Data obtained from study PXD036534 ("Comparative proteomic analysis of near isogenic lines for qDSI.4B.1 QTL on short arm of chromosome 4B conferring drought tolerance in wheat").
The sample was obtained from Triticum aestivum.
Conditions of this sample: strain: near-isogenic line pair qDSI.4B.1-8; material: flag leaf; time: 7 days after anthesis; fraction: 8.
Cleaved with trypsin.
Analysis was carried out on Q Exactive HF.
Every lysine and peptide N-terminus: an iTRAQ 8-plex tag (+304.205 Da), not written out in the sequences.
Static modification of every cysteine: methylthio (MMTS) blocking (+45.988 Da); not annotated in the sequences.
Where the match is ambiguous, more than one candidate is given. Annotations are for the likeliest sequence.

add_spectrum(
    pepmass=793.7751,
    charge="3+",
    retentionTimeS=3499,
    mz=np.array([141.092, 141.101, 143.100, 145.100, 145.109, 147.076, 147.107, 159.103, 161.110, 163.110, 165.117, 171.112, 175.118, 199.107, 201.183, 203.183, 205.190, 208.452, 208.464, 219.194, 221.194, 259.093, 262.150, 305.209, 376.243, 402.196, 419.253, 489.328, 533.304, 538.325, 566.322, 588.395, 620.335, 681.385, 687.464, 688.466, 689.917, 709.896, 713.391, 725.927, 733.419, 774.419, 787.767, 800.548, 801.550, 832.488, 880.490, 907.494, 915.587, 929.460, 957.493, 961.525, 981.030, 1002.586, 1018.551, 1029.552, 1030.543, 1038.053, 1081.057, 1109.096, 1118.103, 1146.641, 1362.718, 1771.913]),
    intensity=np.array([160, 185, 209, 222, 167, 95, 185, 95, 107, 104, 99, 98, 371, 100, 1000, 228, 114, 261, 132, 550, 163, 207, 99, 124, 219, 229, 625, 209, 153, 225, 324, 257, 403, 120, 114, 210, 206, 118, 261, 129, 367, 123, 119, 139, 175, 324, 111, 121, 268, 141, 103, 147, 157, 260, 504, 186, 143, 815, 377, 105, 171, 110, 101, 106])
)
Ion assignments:
y1 175.118
y2 262.150
tag ion 305.209
b1 419.253
y5 533.304
a2 538.325
b2 566.322
y6 620.335
b6++ 681.385
b7++ 709.896
b3 713.391
y11++ 725.927
y7 733.419
b8++ 774.419
p-H2O+++ 787.767
y8 832.488
b10++ 880.490
y14++ 907.494
b5 929.460
y9 961.525
y15++ 981.030
y10 1018.551
Call: NFFSEKGEVLSATVSR [almost certain, 99%]
Modifications: only the fixed ones
Molecular formula: C92[13C]14H171N27[15N]2O32
Precursor error: -0.9 ppm
Matched intensity: 36%
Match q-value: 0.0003
Order not shown by the fragments: S4-E5, A12-V14